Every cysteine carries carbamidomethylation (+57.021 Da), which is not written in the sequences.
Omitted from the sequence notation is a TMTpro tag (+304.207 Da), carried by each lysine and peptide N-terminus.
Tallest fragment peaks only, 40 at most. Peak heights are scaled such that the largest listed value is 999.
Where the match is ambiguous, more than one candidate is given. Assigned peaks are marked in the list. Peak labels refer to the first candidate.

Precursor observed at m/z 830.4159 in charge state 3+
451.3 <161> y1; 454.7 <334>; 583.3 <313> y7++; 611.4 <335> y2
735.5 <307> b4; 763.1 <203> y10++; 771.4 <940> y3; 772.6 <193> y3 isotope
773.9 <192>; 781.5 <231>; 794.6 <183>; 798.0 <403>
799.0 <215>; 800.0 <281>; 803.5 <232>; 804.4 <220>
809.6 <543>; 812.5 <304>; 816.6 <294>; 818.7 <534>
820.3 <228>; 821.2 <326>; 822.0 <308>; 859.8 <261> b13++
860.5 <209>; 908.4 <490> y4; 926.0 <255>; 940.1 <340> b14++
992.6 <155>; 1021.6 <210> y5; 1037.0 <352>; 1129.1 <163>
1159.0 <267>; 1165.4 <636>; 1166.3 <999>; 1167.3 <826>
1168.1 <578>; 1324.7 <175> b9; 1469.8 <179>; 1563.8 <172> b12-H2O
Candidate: ISTETEETEGSLHCCK
Reliability: 0.99
Could also be: none close
Modifications: only the fixed ones; Species: Homo sapiens; Precursor neutral mass: 2488.226 Da

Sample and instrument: Derived from Homo sapiens. Sample details: strain: HEK293A; material: cells; extract: streptavidin pulldown of biotinylated proteins; multiplexed conditions: Galphaq(Q209L)-TurboID, Galphaq(wild type)-TurboID, TurboID-CaaX control. The enzyme used for digestion was trypsin. Data were collected with CID fragmentation on Orbitrap Fusion. Fragment masses are of low resolution, good to about 0.5 m/z.